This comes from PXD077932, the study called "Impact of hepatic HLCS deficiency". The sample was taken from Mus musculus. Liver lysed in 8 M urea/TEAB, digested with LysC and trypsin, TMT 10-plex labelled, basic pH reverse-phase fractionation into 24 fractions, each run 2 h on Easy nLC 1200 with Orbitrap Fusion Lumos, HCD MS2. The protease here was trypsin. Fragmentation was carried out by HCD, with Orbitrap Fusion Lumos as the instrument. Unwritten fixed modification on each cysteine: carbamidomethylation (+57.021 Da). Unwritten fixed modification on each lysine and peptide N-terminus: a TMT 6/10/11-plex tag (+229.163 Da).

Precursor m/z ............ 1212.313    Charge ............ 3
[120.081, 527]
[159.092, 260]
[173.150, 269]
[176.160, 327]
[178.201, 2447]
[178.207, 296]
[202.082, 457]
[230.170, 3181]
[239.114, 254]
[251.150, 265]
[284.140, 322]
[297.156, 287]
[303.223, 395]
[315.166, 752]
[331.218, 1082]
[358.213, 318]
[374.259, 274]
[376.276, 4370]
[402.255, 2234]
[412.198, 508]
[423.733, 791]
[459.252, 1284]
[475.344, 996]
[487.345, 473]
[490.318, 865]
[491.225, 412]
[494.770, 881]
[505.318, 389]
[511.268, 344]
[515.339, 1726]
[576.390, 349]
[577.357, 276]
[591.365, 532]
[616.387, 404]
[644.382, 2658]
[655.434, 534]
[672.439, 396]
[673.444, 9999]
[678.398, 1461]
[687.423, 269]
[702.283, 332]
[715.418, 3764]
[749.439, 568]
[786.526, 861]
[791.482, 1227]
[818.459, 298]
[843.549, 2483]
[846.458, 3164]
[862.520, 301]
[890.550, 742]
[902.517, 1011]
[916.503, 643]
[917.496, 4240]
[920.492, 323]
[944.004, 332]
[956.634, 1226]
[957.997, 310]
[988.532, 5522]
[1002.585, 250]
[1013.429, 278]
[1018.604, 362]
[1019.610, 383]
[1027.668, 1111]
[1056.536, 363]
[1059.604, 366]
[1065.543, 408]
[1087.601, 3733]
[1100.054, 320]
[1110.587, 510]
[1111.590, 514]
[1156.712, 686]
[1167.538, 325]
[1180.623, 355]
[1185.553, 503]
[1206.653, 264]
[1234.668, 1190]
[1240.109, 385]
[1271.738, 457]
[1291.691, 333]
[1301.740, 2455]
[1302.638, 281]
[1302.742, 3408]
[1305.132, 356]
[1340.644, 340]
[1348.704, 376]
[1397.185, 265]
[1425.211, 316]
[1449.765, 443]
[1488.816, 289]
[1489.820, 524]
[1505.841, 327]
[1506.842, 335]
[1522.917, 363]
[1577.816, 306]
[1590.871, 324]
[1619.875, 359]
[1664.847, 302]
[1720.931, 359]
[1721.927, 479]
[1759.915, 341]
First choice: TAIEAMAAVFGGTQSLHTNSFDEALGLPTVK (confidence 99%)
Calculated mass: 3633.9118 Da; Share of listed intensity explained: 68%; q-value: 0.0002; Source protein: Methylmalonyl-CoA mutase, mitochondrial (Mmut, P16332); Position in protein: 368-398; Order taken from the database: L16-H17, S20-F21
Peak annotations: {"673.444": "y_4", "988.532": "b_8", "376.276": "y_1", "917.496": "b_7", "715.418": "b_5", "1087.601": "b_9", "230.170": "whole tag", "846.458": "b_6", "644.382": "b_4", "843.549": "y_6", "402.255": "b_2", "515.339": "b_3", "956.634": "y_7", "1234.668": "b_10", "1027.668": "y_8", "331.218": "b_1", "475.344": "y_2", "786.526": "y_5", "1156.712": "y_9", "655.434": "y_4-H2O", "120.081": "immonium F", "1721.927": "y_14 isotope", "487.345": "a_3", "1271.738": "y_10", "202.082": "internal NS", "1449.765": "b_13", "1065.543": "b_19^2+", "616.387": "a_4", "303.223": "a_1", "1240.109": "b_22^2+", "1348.704": "b_12", "1059.604": "a_9", "1056.536": "b_19-H2O^2+", "1619.875": "y_13", "1720.931": "y_14", "576.390": "y_3", "1759.915": "b_16-H2O", "1506.842": "y_12 isotope", "1291.691": "b_11", "1505.841": "y_12", "920.492": "y_15-H2O^2+", "1100.054": "b_20-H2O^2+", "1425.211": "b_26^2+", "957.997": "b_17^2+", "1577.816": "b_14", "1664.847": "b_15", "818.459": "a_6", "1488.816": "y_12-NH3", "374.259": "a_2", "687.423": "a_5", "251.150": "internal LH", "239.114": "internal HT"}